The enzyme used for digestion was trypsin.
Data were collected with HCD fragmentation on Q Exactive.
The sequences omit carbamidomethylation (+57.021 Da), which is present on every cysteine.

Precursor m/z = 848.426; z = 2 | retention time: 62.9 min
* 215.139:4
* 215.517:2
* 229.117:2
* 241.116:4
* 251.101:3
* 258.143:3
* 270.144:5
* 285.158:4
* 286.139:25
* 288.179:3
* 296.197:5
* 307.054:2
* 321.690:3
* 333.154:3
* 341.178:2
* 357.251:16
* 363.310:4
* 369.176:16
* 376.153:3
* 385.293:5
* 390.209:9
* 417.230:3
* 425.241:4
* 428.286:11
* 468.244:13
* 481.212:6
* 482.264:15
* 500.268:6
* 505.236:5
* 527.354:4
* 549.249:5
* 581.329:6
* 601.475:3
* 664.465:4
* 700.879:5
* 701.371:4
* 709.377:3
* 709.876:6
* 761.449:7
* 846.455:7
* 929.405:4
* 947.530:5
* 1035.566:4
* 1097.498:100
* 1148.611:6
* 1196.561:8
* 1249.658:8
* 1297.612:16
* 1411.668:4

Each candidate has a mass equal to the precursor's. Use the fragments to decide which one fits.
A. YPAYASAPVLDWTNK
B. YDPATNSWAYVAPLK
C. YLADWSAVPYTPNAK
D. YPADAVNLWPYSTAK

Option B: YDPATNSWAYVAPLK.

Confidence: confident
Fragment assignments: 251.101 a2+ | 357.251 y3+ | 376.153 b3+ | 428.286 y4+ | 527.354 y5+ | 709.377 y13++ | 709.876 y13++ M+1 | 761.449 y7+ | 947.530 y8+ | 1148.611 y10+ | 1249.658 y11+